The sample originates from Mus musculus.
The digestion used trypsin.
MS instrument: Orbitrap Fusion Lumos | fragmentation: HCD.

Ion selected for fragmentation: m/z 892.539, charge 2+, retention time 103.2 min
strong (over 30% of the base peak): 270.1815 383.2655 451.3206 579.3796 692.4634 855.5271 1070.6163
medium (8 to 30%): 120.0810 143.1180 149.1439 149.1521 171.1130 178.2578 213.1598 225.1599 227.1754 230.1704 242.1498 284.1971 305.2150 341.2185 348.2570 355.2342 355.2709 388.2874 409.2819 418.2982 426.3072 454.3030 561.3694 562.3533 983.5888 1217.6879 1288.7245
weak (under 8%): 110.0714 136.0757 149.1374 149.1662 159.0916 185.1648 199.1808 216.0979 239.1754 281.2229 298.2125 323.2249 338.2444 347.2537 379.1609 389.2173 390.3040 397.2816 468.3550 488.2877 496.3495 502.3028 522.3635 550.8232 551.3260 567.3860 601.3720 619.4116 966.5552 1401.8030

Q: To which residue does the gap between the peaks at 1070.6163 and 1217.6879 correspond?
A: Between the peaks lies a gap of 147.0716, matching phenylalanine (F), for which the residue mass is 147.0684.

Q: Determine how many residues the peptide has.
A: Number of residues: 13.

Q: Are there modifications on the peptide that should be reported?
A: Yes, the peptide bears a TMTpro tag on K13.

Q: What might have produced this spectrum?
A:
- GLVLIAFSQYLQK[TMTpro] (confidence 99%)

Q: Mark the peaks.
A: b3 (270.18); y1 (451.32); y3 (692.46); y2 (579.38); b4 (383.27); y4 (855.53); y6 (1070.62); b2 (171.11); y8 (1288.72); y2-NH3 (562.35); y7 (1217.69); tag ion (305.22); a4 (355.27); internal LQ (242.15); a2 (143.12); internal LV (213.16); internal LI (227.18); y5 (983.59); y2-H2O (561.37); F immonium (120.08); internal SQ (216.10); y5-NH3 (966.56); a5 (468.36); b6 (567.39); internal LI-CO (199.18); y9 (1401.80); b5 (496.35); internal VLIA (397.28); internal LV-CO (185.16); internal LIA (298.21); Y immonium (136.08); internal SQY (379.16)

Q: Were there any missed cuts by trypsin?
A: Count: 0.

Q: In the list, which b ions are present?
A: b2, b3, b4, b5 and b6.